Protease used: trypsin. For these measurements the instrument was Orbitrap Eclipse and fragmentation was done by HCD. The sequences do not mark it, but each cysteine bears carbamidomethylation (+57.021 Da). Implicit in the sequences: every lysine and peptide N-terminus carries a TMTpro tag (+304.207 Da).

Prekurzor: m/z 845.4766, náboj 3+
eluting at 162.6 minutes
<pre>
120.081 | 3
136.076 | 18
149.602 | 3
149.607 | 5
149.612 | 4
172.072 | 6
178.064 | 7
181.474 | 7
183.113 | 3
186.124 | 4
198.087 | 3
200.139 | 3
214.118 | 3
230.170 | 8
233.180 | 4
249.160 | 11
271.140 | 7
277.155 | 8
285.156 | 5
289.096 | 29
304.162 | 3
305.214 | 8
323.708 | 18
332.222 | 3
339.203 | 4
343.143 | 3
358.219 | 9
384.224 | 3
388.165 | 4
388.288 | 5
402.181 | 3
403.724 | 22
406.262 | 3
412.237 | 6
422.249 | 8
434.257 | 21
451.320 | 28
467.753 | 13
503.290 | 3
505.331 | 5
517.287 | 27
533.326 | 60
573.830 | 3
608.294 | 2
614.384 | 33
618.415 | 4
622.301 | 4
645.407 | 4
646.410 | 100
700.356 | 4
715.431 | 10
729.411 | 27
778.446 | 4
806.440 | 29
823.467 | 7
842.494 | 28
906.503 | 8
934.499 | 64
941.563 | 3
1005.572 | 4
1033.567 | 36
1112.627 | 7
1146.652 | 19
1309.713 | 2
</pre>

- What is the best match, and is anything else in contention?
  EVICQVLYLGNVIDYK
Est. probability: 99%

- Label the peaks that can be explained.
  646.410: b3, 934.499: b5, 533.326: b2, 1033.567: b6, 614.384: y2, 806.440: b4, 289.096: int(CQ), 842.494: y4, 451.320: y1, 729.411: y3, 434.257: b1, 1146.652: b7, 136.076: Y immonium, 249.160: int(LY-CO), 305.214: cleaved tag, 906.503: a5, 277.155: int(LY), 271.140: int(GNV), 1112.627: y7, 172.072: int(GN), 285.156: int(LGN), 505.331: a2, 618.415: a3, 778.446: a4, 388.165: int(CQV), 186.124: int(NV-CO), 1005.572: a6, 384.224: int(LGNV), 402.181: int(ICQ), 214.118: int(NV), 406.262: a1, 941.563: y5, 1309.713: b8

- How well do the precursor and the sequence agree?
  The m/z should be 845.4777 in theory, so the error is -1.2 ppm.